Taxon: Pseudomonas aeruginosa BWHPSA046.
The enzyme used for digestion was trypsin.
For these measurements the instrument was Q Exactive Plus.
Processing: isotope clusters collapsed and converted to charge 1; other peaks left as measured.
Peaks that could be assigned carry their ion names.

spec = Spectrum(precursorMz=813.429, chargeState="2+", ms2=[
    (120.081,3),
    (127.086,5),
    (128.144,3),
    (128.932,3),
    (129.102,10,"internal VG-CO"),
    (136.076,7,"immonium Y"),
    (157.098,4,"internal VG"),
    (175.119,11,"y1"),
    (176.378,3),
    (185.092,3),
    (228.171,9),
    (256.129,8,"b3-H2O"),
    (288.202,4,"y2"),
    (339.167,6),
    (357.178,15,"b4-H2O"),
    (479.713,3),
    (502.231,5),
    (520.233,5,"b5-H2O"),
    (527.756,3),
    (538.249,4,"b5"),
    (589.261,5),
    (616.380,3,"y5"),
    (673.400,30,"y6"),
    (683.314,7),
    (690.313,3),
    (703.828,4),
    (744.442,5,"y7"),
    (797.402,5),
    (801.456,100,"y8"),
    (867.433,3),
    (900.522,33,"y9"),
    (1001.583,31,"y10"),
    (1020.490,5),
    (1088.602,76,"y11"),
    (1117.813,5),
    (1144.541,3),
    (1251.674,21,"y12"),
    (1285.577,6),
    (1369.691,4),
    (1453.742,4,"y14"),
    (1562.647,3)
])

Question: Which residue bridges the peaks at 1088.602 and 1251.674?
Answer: Here the gap is 163.072, a match for tyrosine (Y) with its residue mass of 163.063.

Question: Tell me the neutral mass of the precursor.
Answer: The m/z less the proton mass (1.00728), all multiplied by 2, is 1624.843 Da.

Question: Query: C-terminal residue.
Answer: Arginine [R].

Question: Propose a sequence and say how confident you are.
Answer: ATTTYSTVGAGSQILR (prob. 0.99)

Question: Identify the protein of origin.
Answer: 3,4-dihydroxy-2-butanone 4-phosphate synthase (ribB, Q9HWX4), residues 317 to 332.

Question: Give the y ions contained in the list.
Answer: y1, y2, y5, y6, y7, y8, y9, y10, y11, y12 and y14.